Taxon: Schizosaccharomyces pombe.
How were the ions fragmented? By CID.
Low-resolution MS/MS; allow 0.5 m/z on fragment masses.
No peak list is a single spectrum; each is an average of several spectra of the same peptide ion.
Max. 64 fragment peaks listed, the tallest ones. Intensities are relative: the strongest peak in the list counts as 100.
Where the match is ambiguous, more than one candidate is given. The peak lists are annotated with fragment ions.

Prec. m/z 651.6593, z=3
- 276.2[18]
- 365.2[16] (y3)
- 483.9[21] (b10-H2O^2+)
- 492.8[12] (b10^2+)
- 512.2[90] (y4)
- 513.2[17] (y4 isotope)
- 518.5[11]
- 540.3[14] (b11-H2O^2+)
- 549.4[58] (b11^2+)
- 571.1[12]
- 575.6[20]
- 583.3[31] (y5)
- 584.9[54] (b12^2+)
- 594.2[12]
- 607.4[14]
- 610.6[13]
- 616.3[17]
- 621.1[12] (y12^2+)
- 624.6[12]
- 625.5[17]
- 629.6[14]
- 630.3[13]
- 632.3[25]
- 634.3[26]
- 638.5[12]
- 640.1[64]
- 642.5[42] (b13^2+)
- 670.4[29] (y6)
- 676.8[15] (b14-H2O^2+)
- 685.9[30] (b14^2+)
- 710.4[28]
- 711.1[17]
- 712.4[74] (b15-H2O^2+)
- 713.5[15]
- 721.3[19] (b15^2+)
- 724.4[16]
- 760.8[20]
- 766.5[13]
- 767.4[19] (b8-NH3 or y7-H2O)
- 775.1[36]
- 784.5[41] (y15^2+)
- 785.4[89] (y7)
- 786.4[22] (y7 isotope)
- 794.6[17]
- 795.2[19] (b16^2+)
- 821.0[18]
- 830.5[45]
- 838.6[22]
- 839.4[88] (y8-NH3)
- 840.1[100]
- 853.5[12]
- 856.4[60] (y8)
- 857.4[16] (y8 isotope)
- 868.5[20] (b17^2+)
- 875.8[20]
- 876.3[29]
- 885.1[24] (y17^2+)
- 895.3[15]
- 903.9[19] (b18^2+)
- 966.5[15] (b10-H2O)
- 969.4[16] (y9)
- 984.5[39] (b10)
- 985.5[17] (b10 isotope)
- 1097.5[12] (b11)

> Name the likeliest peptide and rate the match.
LASNPETASLLADSAFM[Oxidation]AK [0.99]